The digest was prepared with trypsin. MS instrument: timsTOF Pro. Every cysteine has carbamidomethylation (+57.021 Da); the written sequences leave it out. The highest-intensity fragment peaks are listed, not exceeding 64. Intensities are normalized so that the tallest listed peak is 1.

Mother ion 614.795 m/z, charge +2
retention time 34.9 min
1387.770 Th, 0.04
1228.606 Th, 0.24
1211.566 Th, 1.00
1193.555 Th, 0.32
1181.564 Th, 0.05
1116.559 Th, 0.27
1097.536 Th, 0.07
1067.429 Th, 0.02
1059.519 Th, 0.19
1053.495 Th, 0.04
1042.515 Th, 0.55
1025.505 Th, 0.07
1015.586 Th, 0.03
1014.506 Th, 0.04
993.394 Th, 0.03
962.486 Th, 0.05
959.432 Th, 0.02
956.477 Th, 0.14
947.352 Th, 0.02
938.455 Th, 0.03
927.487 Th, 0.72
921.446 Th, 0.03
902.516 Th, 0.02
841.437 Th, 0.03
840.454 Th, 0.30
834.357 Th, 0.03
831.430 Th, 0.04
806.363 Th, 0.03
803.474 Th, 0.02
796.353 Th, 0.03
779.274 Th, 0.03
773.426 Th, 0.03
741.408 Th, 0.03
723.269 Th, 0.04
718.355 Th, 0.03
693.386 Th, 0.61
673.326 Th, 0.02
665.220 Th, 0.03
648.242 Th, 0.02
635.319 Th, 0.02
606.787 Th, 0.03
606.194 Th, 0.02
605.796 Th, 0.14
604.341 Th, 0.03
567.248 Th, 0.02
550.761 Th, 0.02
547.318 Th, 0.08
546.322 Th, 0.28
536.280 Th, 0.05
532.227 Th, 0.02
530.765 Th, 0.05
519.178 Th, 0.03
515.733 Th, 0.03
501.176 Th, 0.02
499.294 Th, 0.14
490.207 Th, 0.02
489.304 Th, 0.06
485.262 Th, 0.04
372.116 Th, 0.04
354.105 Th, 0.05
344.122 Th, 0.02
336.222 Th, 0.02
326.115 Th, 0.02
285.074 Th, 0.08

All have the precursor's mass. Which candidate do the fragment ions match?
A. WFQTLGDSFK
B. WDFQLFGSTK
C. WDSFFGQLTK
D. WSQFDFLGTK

C, which is WDSFFGQLTK.

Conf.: 99%
Interpreted peaks:
y4	489.304
y5	546.322
y6	693.386
y7	840.454
y8	927.487
y9	1042.515
prec-H2O++	605.796